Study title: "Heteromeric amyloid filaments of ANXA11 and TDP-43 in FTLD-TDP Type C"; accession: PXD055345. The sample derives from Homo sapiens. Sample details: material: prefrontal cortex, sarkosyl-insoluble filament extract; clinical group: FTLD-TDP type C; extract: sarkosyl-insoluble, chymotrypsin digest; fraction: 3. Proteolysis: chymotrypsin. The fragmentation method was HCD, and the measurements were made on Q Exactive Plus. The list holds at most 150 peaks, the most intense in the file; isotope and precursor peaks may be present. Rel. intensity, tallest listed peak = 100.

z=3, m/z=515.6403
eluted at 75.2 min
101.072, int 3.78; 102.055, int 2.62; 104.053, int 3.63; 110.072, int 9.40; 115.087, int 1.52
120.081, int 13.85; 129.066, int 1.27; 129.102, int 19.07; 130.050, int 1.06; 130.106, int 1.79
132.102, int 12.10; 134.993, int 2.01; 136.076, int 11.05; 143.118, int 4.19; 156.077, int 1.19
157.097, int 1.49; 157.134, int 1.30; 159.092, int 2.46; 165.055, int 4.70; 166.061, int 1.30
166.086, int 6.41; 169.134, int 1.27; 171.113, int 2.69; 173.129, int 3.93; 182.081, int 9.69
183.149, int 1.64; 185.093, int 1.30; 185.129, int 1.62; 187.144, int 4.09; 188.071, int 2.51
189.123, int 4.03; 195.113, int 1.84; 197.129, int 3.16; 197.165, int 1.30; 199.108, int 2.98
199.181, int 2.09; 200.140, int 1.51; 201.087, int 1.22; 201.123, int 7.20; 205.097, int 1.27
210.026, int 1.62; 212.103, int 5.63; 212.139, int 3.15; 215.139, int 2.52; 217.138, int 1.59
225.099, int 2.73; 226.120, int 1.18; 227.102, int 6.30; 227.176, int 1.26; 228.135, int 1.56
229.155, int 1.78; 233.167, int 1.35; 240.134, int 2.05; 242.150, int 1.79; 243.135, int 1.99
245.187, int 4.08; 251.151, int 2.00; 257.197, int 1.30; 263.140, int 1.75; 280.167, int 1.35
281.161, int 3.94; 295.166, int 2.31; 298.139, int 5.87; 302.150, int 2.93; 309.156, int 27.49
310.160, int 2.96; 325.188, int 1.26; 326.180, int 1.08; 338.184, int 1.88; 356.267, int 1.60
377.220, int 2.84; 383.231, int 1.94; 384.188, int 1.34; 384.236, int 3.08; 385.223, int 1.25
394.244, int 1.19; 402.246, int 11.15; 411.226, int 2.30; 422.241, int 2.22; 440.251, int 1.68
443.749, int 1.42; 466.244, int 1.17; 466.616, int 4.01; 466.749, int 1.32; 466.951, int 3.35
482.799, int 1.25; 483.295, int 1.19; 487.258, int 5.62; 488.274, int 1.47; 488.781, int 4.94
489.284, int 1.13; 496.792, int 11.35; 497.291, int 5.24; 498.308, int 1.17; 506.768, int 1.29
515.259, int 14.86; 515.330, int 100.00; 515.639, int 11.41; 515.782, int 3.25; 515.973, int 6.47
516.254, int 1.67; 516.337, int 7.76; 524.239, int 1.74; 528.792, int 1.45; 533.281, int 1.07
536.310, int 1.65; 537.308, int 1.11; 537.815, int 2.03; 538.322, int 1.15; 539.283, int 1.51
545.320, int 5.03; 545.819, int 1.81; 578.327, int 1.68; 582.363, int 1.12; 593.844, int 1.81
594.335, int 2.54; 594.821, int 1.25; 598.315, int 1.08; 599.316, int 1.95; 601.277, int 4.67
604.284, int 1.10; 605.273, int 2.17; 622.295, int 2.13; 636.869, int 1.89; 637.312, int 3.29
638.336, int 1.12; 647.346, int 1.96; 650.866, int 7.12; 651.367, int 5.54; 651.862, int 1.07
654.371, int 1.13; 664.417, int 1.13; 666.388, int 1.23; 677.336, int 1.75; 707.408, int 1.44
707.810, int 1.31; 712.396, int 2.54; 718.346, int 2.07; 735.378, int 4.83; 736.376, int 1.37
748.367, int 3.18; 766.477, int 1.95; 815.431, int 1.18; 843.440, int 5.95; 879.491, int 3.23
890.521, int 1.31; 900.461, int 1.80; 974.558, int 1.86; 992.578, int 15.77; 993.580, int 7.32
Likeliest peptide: KKVPEPEAIPPNIL (99%)
Mods: none | Elemental formula: C72H121N17O20 | Theoretical neutral mass: 1543.8974 Da | Intensity explained: 29% | Backbone bonds with an ion: 9 of 13 | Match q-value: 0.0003 | From protein: Plasma membrane calcium-transporting ATPase 1 (ATP2B1, P20020) | Position in protein: 498-511 | Neutral mass: 1543.899 Da | Order not shown by the fragments: P4-E5, P6-A8
Annotation: 132.102: y1, 245.187: y2, 257.197: b2, 129.102: b2²⁺, 356.267: b3, 582.363: b5, 879.491: b8, 440.251: b8²⁺, 992.578: b9, 496.792: b9²⁺, 545.320: b10²⁺, 593.844: b11²⁺, 650.866: b12²⁺, 707.408: b13²⁺, 227.176: y2-H2O, 536.310: y5-NH3, 974.558: b9-H2O, 488.274: b9-NH3²⁺, 515.639: parent³⁺, 298.139: internal PEA, 309.156: internal PPN, 325.188: internal PNI, 411.226: internal PEAI, 422.241: internal IPPN, 524.239: internal PEPEA, 102.055: immonium E, 310.160: internal PPN M+1, 497.291: b9²⁺ M+1, 515.973: parent³⁺ M+1, 545.819: b10²⁺ M+1, 651.367: b12²⁺ M+1, 993.580: b9 M+1